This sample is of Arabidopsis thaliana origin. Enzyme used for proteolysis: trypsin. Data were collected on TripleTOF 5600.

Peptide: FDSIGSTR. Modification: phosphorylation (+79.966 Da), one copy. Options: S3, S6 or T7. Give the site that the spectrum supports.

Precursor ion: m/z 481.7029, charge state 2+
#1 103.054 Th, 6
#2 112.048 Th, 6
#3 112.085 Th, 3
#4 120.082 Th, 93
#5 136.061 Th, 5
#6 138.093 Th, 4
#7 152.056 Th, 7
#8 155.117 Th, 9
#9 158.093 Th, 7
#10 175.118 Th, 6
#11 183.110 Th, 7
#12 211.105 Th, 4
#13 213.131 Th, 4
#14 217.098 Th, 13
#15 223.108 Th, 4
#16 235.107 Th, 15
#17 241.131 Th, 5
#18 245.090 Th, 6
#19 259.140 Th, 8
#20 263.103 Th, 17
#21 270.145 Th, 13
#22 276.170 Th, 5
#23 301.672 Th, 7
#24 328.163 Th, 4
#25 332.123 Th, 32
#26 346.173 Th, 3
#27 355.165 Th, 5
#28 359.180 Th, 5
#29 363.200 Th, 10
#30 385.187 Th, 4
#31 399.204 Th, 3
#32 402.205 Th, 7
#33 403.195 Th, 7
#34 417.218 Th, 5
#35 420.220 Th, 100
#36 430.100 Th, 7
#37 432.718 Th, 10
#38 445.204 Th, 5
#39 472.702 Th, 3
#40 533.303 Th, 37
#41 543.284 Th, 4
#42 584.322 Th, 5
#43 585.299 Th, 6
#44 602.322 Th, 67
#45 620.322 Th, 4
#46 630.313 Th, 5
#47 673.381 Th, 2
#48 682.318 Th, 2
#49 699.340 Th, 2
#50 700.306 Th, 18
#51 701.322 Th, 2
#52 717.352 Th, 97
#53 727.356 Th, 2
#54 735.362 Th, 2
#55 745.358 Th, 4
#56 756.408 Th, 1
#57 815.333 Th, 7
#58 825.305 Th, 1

With the modification on S3 there is a fit to y(3) at 363.200, y(4) at 420.220 and y(5) at 533.303; with it on S6 there is not. S3, not T7, is consistent with y(3) at 363.200, y(4) at 420.220 and y(5) at 533.303. Position of the modification: S3. Written out: FDS[+79.9663]IGSTR.

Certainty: very high
Assigned peaks:
- 120.082: imm F
- 158.093: y(1)-NH3
- 175.118: y(1)
- 235.107: a(2)
- 245.090: b(2)-H2O
- 259.140: y(2)-NH3
- 263.103: b(2)
- 276.170: y(2)
- 301.672: y(6)-H3PO4++
- 332.123: b(3)-H3PO4
- 346.173: y(3)-NH3
- 359.180: y(7)-H3PO4++
- 363.200: y(3)
- 402.205: y(4)-H2O
- 403.195: y(4)-NH3
- 420.220: y(4)
- 430.100: b(3)
- 432.718: precursor-H3PO4++
- 445.204: b(4)-H3PO4
- 472.702: precursor-H2O++
- 533.303: y(5)
- 602.322: y(6)-H3PO4
- 700.306: y(6)
- 717.352: y(7)-H3PO4
- 815.333: y(7)